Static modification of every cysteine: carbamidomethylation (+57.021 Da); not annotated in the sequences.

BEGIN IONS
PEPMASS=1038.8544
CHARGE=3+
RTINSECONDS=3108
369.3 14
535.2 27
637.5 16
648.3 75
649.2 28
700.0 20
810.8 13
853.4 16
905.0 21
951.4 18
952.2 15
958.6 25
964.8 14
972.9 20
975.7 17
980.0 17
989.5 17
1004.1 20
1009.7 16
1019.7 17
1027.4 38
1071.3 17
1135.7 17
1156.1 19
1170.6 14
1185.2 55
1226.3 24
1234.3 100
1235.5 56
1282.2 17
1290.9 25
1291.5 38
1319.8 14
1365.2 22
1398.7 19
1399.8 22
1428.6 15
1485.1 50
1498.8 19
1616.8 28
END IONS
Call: VGVIGAGTMGSGIAQVFASTDGYEVVLCDIK
Certainty: 60%
Observed mass: 3113.541 Da
Peaks accounted for: 535.2 -> y4, 648.3 -> y5, 1498.8 -> y13, 972.9 -> y17++, 369.3 -> b4, 1398.7 -> b16, 700.0 -> b16++, 1616.8 -> b18, 1234.3 -> b26++, 1290.9 -> b27++, 1428.6 -> b29++, 1485.1 -> b30++, 1156.1 -> y22-H2O++, 951.4 -> b21-H2O++, 980.0 -> b22-H2O++, 649.2 -> y5 isotope

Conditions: The sample was taken from Eubacterium limosum. Recorded for this sample: strain: ATCC 8486; material: cells; medium: defined medium with 50 mM proline betaine; treatment: growth substrate proline betaine. For digestion, trypsin was used. The mass spectrometer was Orbitrap Fusion. MS2 resolution: low (0.5 m/z tolerance).